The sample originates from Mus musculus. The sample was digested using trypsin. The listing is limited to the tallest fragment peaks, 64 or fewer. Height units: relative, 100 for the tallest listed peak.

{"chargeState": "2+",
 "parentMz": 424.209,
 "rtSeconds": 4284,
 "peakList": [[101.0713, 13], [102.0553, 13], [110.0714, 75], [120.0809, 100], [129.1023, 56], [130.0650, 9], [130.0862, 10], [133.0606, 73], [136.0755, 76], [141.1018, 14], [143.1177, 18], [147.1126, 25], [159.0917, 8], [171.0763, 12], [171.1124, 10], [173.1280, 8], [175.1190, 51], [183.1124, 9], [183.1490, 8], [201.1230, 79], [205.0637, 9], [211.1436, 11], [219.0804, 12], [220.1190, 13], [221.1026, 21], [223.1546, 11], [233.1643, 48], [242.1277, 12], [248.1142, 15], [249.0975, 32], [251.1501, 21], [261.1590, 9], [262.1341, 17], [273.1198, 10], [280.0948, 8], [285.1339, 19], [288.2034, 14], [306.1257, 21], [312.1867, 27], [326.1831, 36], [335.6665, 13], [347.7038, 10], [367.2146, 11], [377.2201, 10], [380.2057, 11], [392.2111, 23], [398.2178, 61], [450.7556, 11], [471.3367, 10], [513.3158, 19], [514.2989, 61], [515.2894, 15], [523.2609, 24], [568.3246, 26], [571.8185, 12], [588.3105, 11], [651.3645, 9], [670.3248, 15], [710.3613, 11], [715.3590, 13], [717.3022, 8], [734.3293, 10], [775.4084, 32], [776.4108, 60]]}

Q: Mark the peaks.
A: [(120.0809, "imm(F)"), (110.0714, "imm(H)"), (133.0606, "y1"), (398.2178, "b3"), (233.1643, "a2"), (568.3246, "b5"), (523.2609, "y5-CH4SO"), (392.2111, "prec-CH4SO^2+"), (670.3248, "y6-CH4SO"), (715.3590, "b6"), (380.2057, "b3-H2O"), (273.1198, "y3-CH4SO"), (734.3293, "y6"), (261.1590, "b2"), (651.3645, "b6-CH4SO"), (717.3022, "y6-NH3"), (280.0948, "y2")]

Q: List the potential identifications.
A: LFHLGM[+15.9949]N
ID confidence: confident

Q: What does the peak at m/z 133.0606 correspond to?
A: The peak at m/z 133.0606 belongs to y1, i.e. the last residue (N), charge 1+.

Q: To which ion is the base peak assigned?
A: The ion imm(F) accounts for m/z 120.0809: the immonium ion of phenylalanine.